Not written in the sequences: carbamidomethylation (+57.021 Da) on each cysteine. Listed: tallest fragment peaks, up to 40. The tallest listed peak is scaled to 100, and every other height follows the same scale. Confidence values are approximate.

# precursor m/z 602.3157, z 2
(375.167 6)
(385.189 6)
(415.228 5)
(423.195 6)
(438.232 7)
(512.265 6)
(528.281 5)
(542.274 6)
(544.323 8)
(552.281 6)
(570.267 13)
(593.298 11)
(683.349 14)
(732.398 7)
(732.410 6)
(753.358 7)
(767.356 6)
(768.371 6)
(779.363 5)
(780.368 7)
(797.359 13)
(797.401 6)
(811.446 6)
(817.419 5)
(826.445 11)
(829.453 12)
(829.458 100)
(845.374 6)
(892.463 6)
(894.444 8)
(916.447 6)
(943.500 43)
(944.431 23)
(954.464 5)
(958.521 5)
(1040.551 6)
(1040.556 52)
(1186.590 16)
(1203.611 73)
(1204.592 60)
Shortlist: {"YPNPSTHFIK": "99%"}
PTMs: none | Elemental formula: C57H82N14O15 | Calculated monoisotopic mass: 1202.6084 Da | Error: +7.0 ppm | Intensity explained: 56% | Source protein: DUF3472 domain-containing protein (D1632_14290, A0A3M7LB49) | Protein's organism: Chryseobacterium nematophagum | Order not shown by the fragments: S5-T6, I9-K10
Peak annotations:
y4: 544.32
y6: 732.40
y7: 829.46
y7++: 415.23
y8: 943.50
y9: 1040.55
b3: 375.17
b7: 797.36
b8: 944.43
y7-H2O: 811.45
y9-NH3++: 512.27
parent-H2O++: 593.30
parent: 1203.61
PSTH internal: 423.20
PSTHF internal: 570.27
PSTHFI internal: 683.35

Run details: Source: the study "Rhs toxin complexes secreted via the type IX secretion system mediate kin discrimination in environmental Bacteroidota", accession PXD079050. Organism of origin: Chryseobacterium nematophagum. Enzymatic digestion was performed using trypsin. The measurements were made on timsTOF HT.